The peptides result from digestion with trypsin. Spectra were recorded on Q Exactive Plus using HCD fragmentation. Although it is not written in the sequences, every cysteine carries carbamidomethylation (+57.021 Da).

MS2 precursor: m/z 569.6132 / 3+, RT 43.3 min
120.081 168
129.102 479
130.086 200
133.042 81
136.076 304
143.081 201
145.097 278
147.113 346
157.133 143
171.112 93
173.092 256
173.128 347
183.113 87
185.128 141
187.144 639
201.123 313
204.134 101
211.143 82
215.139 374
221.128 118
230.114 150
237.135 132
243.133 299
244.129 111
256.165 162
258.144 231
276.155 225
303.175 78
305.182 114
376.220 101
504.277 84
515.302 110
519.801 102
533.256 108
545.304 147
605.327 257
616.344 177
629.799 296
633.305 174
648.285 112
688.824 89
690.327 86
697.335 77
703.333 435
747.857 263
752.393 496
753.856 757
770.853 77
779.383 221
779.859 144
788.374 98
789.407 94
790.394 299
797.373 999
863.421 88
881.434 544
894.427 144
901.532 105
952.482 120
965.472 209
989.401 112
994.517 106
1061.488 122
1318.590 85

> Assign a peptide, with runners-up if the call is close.
ISTFIRPEDDQEEK (almost certain)

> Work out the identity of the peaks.
ion	m/z
F immonium	120.081
y(1)-H2O	129.102
y(1)-NH3	130.086
y(1)	147.113
a(2)	173.128
b(2)-H2O	183.113
b(2)	201.123
y(2)-H2O	258.144
y(2)	276.155
y(4)	533.256
y(10)++	629.799
y(5)	648.285
y(11)++	703.333
y(12)++	753.856
y(13)-H2O++	788.374
y(13)++	797.373
y(8)	989.401
Probably co-isolated: AAIEFTQATGK [z=2] - b(2) 143.081, y(2) 204.134, b(3) 256.165, y(3) 305.182, y(4) 376.220, y(5) 504.277, y(6) 605.327, y(7) 752.393, y(8) 881.434, y(9) 994.517